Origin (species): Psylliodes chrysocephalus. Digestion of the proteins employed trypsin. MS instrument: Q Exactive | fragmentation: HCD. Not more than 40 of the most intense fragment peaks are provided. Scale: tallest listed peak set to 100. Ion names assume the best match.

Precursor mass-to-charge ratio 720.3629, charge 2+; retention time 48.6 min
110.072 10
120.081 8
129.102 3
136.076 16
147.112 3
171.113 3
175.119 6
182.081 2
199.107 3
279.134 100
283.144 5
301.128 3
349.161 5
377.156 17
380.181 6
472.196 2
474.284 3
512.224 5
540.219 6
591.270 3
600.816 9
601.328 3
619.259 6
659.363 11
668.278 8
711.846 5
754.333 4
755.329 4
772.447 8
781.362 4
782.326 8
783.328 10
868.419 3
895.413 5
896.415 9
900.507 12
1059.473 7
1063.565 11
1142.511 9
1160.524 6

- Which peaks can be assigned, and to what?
  y1 +R	175.119
y3 +WL	474.284
y5 +GQ	659.363
y6 +L	772.447
y7 +Q	900.507
y8 +Y	1063.565
y9^2+ +H	600.816
b3 +(pyro)-QQH	377.156
b4 +Y	540.219
b5 +Q	668.278
b6 +L	781.362
a3	349.161
a4	512.224
p-NH3^2+	711.846
imm H	110.072
imm Y	136.076

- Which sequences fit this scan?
  (pyro)-QQHYQLGQWLR - 99%